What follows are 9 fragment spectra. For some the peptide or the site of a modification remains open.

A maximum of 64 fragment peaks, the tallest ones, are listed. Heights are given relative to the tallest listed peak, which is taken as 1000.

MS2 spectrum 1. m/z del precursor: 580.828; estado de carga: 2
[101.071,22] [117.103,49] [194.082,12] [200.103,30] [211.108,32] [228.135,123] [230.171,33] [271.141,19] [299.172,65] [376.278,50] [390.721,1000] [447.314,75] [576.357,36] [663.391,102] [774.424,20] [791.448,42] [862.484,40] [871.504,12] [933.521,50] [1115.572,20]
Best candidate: VQAAQSEAK[TMT6plex] - 99%
Formula: C46[13C]4H86N13[15N]O17 | Bonds covered: 7 of 8 | Source protein: MICOS complex subunit Mic60 (Immt, Q8CAQ8) | Species: Mus musculus
Peak labels: 101.071 -> imm(Q), 211.108 -> b2-NH3, 228.135 -> b2, 230.171 -> intact tag, 271.141 -> internal QAA, 299.172 -> b3, 376.278 -> y1, 447.314 -> y2, 576.357 -> y3, 663.391 -> y4, 774.424 -> y5-NH3, 791.448 -> y5, 862.484 -> y6, 933.521 -> y7

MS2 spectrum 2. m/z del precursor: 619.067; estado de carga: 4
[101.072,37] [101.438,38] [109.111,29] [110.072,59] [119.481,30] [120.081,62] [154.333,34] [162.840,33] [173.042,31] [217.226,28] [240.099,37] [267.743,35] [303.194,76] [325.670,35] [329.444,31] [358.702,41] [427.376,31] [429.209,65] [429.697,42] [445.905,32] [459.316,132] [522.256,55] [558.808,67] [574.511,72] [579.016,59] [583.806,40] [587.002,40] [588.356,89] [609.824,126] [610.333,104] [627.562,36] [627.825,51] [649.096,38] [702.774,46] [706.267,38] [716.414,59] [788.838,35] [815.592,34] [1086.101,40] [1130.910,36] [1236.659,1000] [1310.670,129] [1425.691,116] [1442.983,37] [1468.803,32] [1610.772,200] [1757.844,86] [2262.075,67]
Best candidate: TK[TMT6plex]EQFGQDGPISVHC[Propionamide]SAGVGR - 90%
Formula: C102[13C]4H170N31[15N]O34S | Bonds covered: 8 of 20
Peak labels: 101.072 -> imm(Q), 110.072 -> imm(H), 120.081 -> imm(F), 429.209 -> y8²⁺, 459.316 -> b2, 522.256 -> y10²⁺, 588.356 -> b3, 716.414 -> b4, 1310.670 -> y13, 1425.691 -> y14, 1610.772 -> y16, 1757.844 -> y17

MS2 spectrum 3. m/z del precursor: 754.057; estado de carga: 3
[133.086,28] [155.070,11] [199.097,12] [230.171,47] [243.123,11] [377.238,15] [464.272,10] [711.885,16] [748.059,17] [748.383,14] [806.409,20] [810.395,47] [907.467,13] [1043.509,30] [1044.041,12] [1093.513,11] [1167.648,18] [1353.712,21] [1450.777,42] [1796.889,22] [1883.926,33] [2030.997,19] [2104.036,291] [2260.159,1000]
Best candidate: [TMT6plex]-FSWGAEGQ[Deamidated]K[TMT6plex]PGFGYGGR - 90%
Formula: C99[13C]8H152N24[15N]2O28 | Bonds covered: 6 of 16
Peak labels: 230.171 -> intact tag, 377.238 -> b1, 464.272 -> b2, 748.059 -> prec-H2O³⁺, 748.383 -> prec-NH3³⁺, 810.395 -> y8, 907.467 -> b6, 1043.509 -> b16²⁺, 1093.513 -> b8, 1167.648 -> y9, 1353.712 -> y11, 1450.777 -> b9, 1796.889 -> y15, 1883.926 -> y16, 2260.159 -> prec

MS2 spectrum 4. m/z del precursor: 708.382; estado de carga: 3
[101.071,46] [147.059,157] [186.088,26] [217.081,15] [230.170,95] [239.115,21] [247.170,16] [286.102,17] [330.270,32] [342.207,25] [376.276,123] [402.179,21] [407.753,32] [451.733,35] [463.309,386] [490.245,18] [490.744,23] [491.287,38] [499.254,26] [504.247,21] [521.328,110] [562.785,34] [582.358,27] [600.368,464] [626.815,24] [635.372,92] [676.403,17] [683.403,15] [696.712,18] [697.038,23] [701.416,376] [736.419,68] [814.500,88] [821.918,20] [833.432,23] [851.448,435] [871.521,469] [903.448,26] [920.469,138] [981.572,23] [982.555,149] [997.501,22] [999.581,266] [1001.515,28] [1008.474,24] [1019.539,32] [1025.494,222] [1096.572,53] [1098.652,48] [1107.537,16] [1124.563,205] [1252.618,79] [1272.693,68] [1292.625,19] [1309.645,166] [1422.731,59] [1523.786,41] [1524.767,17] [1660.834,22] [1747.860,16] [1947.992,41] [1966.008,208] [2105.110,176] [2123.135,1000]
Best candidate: [TMT6plex]-KYNTDC[Propionamide]VQGLTHSK[TMT6plex] - 98%
Formula: C86[13C]8H153N23[15N]2O28S | Bonds covered: 12 of 13 | Source protein: Sodium/potassium-transporting ATPase subunit alpha-3 (Atp1a3, Q6PIC6) | Species: Mus musculus
Peak labels: 101.071 -> imm(Q), 186.088 -> internal QG, 217.081 -> internal TD, 230.170 -> intact tag, 239.115 -> internal TH, 330.270 -> a1, 342.207 -> y4-H2O²⁺, 376.276 -> y1, 402.179 -> internal C[Propionamide]VQ, 407.753 -> y5²⁺, 463.309 -> y2, 491.287 -> y7-H2O²⁺, 504.247 -> b6-H2O²⁺, 521.328 -> b2, 562.785 -> b7²⁺, 582.358 -> y3-H2O, 600.368 -> y3, 626.815 -> b8²⁺, 635.372 -> b3, 683.403 -> y4-H2O, 701.416 -> y4, 736.419 -> b4, 814.500 -> y5, 821.918 -> b12-H2O²⁺, 833.432 -> b5-H2O, 851.448 -> b5, 871.521 -> y6, 981.572 -> y7-H2O, 982.555 -> y7-NH3, 997.501 -> a6, 999.581 -> y7, 1008.474 -> b6-NH3, 1025.494 -> b6, 1096.572 -> a7, 1098.652 -> y8, 1107.537 -> b7-NH3, 1124.563 -> b7, 1252.618 -> b8, 1272.693 -> y9, 1292.625 -> b9-NH3, 1309.645 -> b9, 1422.731 -> b10, 1523.786 -> b11, 1660.834 -> b12, 1747.860 -> b13, 2123.135 -> prec

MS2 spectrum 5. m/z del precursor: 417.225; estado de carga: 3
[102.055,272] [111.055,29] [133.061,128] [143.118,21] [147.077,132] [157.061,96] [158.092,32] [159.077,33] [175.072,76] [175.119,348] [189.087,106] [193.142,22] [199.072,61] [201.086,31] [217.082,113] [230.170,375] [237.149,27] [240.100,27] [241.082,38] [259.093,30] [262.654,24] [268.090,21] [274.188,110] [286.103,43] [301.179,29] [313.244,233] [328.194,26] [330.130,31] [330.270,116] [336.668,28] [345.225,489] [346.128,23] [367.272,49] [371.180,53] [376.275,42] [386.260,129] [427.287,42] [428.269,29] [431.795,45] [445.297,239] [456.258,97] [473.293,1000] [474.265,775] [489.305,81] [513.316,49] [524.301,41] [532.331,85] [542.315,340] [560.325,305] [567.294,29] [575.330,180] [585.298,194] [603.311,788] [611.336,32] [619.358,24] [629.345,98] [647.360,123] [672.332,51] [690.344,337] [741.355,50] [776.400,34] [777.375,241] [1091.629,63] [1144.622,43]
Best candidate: DK[TMT6plex]SSEEAVR - 99%
Formula: C48[13C]4H89N14[15N]O20 | Bonds covered: 7 of 8 | Source protein: Tubulin polymerization-promoting protein (Tppp, Q7TQD2) | Species: Mus musculus
Peak labels: 102.055 -> imm(E), 147.077 -> internal SS-CO, 157.061 -> internal SS-H2O, 158.092 -> y1-NH3, 175.072 -> internal SS, 175.119 -> y1, 189.087 -> internal SE-CO, 199.072 -> internal SE-H2O, 201.086 -> internal EA, 217.082 -> internal SE, 230.170 -> intact tag, 237.149 -> b2²⁺, 241.082 -> internal EE-H2O, 259.093 -> internal EE, 274.188 -> y2, 330.130 -> internal EEA, 336.668 -> y6-H2O²⁺, 345.225 -> y3, 346.128 -> internal SEE, 445.297 -> a2, 456.258 -> y4-H2O, 473.293 -> b2, 474.265 -> y4, 532.331 -> a3, 542.315 -> b3-H2O, 560.325 -> b3, 585.298 -> y5-H2O, 603.311 -> y5, 619.358 -> a4, 629.345 -> b4-H2O, 647.360 -> b4, 672.332 -> y6-H2O, 690.344 -> y6, 776.400 -> b5, 777.375 -> y7

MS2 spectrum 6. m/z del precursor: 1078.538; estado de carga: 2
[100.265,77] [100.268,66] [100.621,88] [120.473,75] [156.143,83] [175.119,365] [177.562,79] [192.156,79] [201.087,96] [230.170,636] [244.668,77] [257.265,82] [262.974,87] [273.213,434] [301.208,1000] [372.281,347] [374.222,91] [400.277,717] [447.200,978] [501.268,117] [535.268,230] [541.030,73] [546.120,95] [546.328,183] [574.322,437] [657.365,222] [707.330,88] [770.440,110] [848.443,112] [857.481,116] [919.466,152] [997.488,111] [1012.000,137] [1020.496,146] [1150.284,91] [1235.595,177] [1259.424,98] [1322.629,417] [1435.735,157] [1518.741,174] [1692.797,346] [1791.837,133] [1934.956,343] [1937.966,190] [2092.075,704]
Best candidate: [TMT6plex]-AVC[Propionamide]M[Oxidation]LSNTTAIAEAW[Dioxidation]AR - 85%
Formula: C88[13C]4H151N24[15N]O30S2 | Bonds covered: 10 of 16
Peak labels: 175.119 -> y1, 201.087 -> internal AE, 230.170 -> intact tag, 273.213 -> a1, 301.208 -> b1, 372.281 -> a2, 400.277 -> b2, 447.200 -> y3-NH3, 535.268 -> y4, 546.328 -> a3, 574.322 -> b3, 657.365 -> b4-CH4SO, 770.440 -> b5-CH4SO, 857.481 -> b6-CH4SO, 919.466 -> y8, 1020.496 -> y9, 1235.595 -> y11, 1322.629 -> y12, 1435.735 -> y13, 1692.797 -> y15-CH4SO

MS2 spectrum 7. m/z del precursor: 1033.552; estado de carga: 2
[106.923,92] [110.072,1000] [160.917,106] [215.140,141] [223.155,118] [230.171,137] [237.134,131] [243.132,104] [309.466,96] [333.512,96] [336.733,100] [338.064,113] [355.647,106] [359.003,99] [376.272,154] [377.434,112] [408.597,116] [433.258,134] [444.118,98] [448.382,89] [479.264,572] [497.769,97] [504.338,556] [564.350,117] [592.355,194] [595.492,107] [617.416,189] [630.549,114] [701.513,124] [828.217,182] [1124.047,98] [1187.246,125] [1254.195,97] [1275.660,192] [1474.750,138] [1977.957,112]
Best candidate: EIVHIQAGQC[Propionamide]GNQIGAK[TMT6plex] - 40% / EIVHLQAGQC[Propionamide]GNQIGAK[TMT6plex] - 40%
Peak labels under the best match: 110.072 -> imm(H), 215.140 -> a2, 230.171 -> intact tag, 237.134 -> internal VH, 243.132 -> b2, 376.272 -> y1, 479.264 -> b4, 504.338 -> y3, 564.350 -> a5, 592.355 -> b5, 617.416 -> y4, 1275.660 -> y10, 1474.750 -> y12

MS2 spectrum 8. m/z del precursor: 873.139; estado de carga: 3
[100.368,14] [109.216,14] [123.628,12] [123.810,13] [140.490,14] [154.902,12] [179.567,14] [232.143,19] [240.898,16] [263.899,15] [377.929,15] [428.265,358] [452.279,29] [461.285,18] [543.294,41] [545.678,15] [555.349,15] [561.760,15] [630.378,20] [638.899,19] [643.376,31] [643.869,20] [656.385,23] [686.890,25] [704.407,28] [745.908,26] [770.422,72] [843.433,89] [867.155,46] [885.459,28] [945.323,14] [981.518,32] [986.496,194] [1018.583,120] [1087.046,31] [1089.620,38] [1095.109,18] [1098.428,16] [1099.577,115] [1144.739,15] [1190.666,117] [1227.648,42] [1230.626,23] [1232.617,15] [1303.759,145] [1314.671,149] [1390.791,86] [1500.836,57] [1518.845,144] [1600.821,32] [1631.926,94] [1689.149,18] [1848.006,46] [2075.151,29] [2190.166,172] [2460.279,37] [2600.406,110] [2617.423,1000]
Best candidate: [TMT6plex]-K[TMT6plex]AC[Propionamide]ADATLSQITN[Deamidated]NIDPVGR - 98%
Formula: C105[13C]8H191N29[15N]2O37S | Bonds covered: 14 of 19 | Source protein: Guanine nucleotide-binding protein G(I)/G(S)/G(T) subunit beta-1 (Gnb1, P62874) | Species: Mus musculus
Peak labels: 232.143 -> y2, 428.265 -> y4, 452.279 -> b4²⁺, 543.294 -> y5, 643.376 -> b8-H2O²⁺, 643.869 -> b8-NH3²⁺, 656.385 -> y6, 686.890 -> b9-H2O²⁺, 770.422 -> y7, 867.155 -> prec-H2O³⁺, 885.459 -> y8, 981.518 -> b14²⁺, 986.496 -> y9, 1018.583 -> b5, 1089.620 -> b6, 1099.577 -> y10, 1190.666 -> b7, 1227.648 -> y11, 1303.759 -> b8, 1314.671 -> y12, 1390.791 -> b9, 1500.836 -> b10-H2O, 1518.845 -> b10, 1631.926 -> b11, 1848.006 -> b13, 2075.151 -> b15, 2190.166 -> b16, 2617.423 -> prec

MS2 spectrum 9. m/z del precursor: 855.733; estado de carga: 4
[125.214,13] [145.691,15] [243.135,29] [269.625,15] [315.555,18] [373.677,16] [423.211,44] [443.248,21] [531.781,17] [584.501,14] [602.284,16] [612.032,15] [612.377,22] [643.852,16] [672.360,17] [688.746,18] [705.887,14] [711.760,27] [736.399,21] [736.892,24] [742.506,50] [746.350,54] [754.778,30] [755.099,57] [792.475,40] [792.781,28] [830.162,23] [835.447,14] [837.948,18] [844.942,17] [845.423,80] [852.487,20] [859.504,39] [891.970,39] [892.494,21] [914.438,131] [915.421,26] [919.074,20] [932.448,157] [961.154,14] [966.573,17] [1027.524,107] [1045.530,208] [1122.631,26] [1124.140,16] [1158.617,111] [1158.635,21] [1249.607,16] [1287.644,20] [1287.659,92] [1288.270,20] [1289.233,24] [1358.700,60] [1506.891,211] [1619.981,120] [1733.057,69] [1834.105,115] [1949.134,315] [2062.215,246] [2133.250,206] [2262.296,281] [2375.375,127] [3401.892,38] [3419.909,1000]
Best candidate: [TMT6plex]-EGN[Deamidated]ASGVSLLEALDTILPPTRPTDK[TMT6plex]PLR - 80%
Peak labels: 243.135 -> internal LE, 443.248 -> internal SLLE, 612.032 -> y14³⁺, 711.760 -> y17³⁺, 742.506 -> y4, 746.350 -> b6, 754.778 -> y18³⁺, 792.475 -> y19³⁺, 830.162 -> y20³⁺, 845.423 -> b7, 914.438 -> b8-H2O, 915.421 -> b8-NH3, 932.448 -> b8, 1027.524 -> b9-H2O, 1045.530 -> b9, 1158.617 -> b10, 1287.659 -> b11, 1358.700 -> b12, 1506.891 -> y11, 1619.981 -> y12, 1733.057 -> y13, 1834.105 -> y14, 1949.134 -> y15, 2062.215 -> y16, 2133.250 -> y17, 2262.296 -> y18, 2375.375 -> y19, 3419.909 -> prec

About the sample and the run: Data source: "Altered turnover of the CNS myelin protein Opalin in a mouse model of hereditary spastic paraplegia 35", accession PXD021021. The sample analysed here came from Mus musculus. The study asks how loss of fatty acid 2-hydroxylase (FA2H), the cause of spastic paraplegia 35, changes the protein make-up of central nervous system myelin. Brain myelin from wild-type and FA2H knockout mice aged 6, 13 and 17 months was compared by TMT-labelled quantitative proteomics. The digest was prepared with trypsin. MS/MS acquired on LTQ Orbitrap Velos. The peak lists were processed by MaxQuant, which moves fragments of known charge to their 1+ m/z.